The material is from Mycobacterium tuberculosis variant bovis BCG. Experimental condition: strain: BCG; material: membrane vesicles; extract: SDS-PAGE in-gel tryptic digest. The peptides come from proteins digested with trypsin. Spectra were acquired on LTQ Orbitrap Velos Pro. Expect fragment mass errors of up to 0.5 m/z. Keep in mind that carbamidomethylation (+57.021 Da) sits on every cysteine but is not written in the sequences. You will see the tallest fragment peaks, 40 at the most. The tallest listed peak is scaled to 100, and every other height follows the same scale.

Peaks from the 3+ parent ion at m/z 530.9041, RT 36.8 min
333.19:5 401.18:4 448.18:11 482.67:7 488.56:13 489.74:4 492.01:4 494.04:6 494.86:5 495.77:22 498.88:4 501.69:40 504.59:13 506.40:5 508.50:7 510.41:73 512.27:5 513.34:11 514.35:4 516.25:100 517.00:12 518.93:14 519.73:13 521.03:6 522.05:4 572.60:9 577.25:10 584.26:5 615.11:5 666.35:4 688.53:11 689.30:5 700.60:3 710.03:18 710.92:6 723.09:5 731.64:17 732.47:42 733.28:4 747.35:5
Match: none found
Measured neutral mass: 1589.690 Da